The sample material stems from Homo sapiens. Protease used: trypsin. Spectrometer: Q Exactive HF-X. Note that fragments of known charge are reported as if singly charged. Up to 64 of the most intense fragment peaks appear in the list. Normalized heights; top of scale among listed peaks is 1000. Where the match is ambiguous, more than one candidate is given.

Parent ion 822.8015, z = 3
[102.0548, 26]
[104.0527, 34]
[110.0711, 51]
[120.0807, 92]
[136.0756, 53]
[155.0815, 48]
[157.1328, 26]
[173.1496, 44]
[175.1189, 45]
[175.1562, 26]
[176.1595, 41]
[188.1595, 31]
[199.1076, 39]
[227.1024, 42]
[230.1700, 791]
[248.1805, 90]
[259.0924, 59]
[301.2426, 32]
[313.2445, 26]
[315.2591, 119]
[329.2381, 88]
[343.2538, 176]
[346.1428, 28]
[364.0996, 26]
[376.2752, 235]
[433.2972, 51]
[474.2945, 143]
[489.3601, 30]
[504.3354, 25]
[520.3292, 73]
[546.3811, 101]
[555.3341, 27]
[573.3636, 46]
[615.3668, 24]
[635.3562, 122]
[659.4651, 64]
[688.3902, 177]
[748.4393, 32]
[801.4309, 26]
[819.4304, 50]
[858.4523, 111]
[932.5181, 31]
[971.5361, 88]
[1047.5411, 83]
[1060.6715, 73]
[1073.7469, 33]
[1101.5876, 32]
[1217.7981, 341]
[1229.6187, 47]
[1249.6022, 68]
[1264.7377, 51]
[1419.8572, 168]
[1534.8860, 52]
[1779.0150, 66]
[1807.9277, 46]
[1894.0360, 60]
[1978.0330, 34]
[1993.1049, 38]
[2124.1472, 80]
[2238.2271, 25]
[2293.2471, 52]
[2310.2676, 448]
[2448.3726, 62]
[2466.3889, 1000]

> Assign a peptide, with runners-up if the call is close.
(+229.16)-IMVDMLDSDGSGK(+229.16)LGLK(+229.16)
Probability correct: 0.99

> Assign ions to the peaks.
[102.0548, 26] n/a
[104.0527, 34] immonium M
[110.0711, 51] n/a
[120.0807, 92] n/a
[136.0756, 53] n/a
[155.0815, 48] n/a
[157.1328, 26] n/a
[173.1496, 44] n/a
[175.1189, 45] n/a
[175.1562, 26] n/a
[176.1595, 41] n/a
[188.1595, 31] n/a
[199.1076, 39] n/a
[227.1024, 42] n/a
[230.1700, 791] intact tag
[248.1805, 90] n/a
[259.0924, 59] n/a
[301.2426, 32] n/a
[313.2445, 26] n/a
[315.2591, 119] a1
[329.2381, 88] n/a
[343.2538, 176] b1
[346.1428, 28] int MVD
[364.0996, 26] n/a
[376.2752, 235] y1
[433.2972, 51] n/a
[474.2945, 143] b2
[489.3601, 30] y2
[504.3354, 25] n/a
[520.3292, 73] n/a
[546.3811, 101] y3
[555.3341, 27] n/a
[573.3636, 46] b3
[615.3668, 24] n/a
[635.3562, 122] n/a
[659.4651, 64] y4
[688.3902, 177] b4
[748.4393, 32] n/a
[801.4309, 26] n/a
[819.4304, 50] b5
[858.4523, 111] n/a
[932.5181, 31] b6
[971.5361, 88] n/a
[1047.5411, 83] b7
[1060.6715, 73] n/a
[1073.7469, 33] y6
[1101.5876, 32] n/a
[1217.7981, 341] y8
[1229.6187, 47] n/a
[1249.6022, 68] b9
[1264.7377, 51] n/a
[1419.8572, 168] y10
[1534.8860, 52] y11
[1779.0150, 66] y13
[1807.9277, 46] b13
[1894.0360, 60] y14
[1978.0330, 34] b15
[1993.1049, 38] y15
[2124.1472, 80] y16
[2238.2271, 25] n/a
[2293.2471, 52] n/a
[2310.2676, 448] n/a
[2448.3726, 62] n/a
[2466.3889, 1000] prec

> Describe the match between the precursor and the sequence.
Against the calculated m/z of 822.8020, the error is -0.6 ppm.

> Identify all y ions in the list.
y1, y2, y3, y4, y6, y8, y10, y11, y13, y14, y15 and y16.

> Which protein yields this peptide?
Calpain-2 catalytic subunit (CAPN2, P17655), residues 579 to 595.

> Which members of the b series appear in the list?
b1, b2, b3, b4, b5, b6, b7, b9, b13 and b15.